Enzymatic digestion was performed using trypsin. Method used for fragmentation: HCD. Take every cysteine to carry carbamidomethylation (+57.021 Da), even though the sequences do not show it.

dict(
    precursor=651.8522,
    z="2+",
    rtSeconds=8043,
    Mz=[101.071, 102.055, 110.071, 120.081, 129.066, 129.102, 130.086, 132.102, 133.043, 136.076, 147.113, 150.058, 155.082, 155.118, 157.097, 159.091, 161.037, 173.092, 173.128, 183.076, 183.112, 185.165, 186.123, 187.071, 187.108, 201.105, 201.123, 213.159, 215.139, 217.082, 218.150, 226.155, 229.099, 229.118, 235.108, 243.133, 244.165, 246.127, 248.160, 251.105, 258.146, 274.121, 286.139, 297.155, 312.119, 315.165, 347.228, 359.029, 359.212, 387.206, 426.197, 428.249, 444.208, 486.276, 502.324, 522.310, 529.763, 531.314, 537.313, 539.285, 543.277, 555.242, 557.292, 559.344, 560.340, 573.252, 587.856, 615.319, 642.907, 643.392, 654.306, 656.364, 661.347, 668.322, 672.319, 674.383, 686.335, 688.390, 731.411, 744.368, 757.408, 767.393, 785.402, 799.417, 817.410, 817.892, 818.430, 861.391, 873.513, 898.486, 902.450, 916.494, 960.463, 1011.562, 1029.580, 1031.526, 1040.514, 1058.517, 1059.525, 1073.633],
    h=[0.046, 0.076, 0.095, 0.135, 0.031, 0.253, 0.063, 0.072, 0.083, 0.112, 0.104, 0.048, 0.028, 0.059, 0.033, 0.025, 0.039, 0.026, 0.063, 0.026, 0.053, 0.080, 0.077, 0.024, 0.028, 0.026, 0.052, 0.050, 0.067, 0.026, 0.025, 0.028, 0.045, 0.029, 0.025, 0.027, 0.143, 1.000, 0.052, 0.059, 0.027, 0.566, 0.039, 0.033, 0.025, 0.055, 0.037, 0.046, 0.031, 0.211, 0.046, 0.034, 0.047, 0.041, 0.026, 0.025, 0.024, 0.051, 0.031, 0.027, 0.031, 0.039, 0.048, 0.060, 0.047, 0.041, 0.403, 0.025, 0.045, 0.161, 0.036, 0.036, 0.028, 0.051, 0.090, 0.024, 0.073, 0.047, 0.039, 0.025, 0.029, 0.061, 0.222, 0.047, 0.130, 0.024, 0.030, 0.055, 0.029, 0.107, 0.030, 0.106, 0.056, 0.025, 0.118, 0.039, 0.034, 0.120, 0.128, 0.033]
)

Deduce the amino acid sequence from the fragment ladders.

The neutral mass is 1301.690 Da for the 2+ precursor at m/z 651.8522.

The y series goes from the C-terminus, and its starting value is water plus a proton (19.018):
y1 132.102: +113.084 = L/I
y? 502.324: +370.222 = residues not identified by this step
y? 559.344: +57.020 = G
y? 688.390: +129.046 = E
y? 916.494: +228.104 = a mass that would fit D + L/I, or E + V, or M + P, or N + N
y? 1029.580: +113.086 = L/I
Difference between MH+ and the last y ion: 273.12 = a mass that would fit C(+57.02) + L/I, or S + W

Here is the b series, read from the N-terminus and starting from a proton (1.007):
b2 274.121: +273.114 = a mass that would fit C(+57.02) + L/I, or S + W
b3 387.206: +113.085 = L/I
b4 486.276: +99.070 = V
b5 615.319: +129.043 = E
b? 1058.517: +443.198 = residues not identified by this step
MH+ minus water minus the last b ion: 226.17 = tentatively L/I + L/I

b 1058.517 plus y 502.324 differs from the neutral mass plus two protons by 257.14 = a mass that would fit E + K, or R + T
b 1058.517 plus y 132.102 differs from the neutral mass plus two protons by 113.09 = L/I

Together the steps give [gap 273.114]LVEEG[gap 257.14]LL, with each open stretch written as its mass. L stands for leucine or isoleucine, which have the same mass.

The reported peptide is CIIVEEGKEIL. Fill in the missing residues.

273.114 Da is C[Carbamidomethyl]I, whose residues add up to 273.115.
257.14 Da is KE, whose residues add up to 257.138.
Peptide mass: 1301.690 Da (calculated).

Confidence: 99%
Peak assignments:
immonium E	102.055
y_1	132.102
a_1	133.043
a_2	246.127
b_2	274.121
int(EGK-H2O)	297.155
int(EGK)	315.165
a_3	359.212
b_3	387.206
int(GKEI)	428.249
int(EEGK)	444.208
b_4	486.276
y_4	502.324
b_9^2	529.763
y_5	559.344
b_5	615.319
y_6	688.390
y_7-H2O	799.417
y_8-H2O	898.486
y_8	916.494
y_9-H2O	1011.562
y_9	1029.580
b_9-H2O	1040.514
b_9	1058.517
b_9 M+1	1059.525